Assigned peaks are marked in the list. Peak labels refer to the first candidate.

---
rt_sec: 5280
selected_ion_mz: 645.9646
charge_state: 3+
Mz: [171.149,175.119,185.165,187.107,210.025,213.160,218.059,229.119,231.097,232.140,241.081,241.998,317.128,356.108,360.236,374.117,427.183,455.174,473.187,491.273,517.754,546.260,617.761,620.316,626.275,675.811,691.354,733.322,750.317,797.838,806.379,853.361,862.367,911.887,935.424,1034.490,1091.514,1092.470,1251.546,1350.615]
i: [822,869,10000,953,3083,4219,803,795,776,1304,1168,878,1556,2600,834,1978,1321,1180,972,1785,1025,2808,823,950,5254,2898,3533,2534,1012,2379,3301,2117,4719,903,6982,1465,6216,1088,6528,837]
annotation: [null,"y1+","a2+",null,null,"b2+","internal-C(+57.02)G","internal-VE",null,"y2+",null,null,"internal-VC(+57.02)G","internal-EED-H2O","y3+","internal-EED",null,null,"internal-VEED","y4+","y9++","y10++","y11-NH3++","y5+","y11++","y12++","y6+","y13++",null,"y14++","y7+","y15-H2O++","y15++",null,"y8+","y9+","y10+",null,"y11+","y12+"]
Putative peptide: LVEEDVC(+57.02)GVEDAEMKGR
Conf.: high
Alternative assignments: none in contention
Formula: C78H130N22O31S2
Calculated monoisotopic mass: 1934.8714 Da
Precursor error: +0.3 ppm
Matched intensity: 86%
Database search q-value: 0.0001
Observed mass: 1934.872 Da
Order not fixed by the main ion series: L1-V2

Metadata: Species in the dataset: Leishmania tarentolae and Trypanosoma cruzi cruzi. Digested with trypsin. Acquisition instrument: Q Exactive.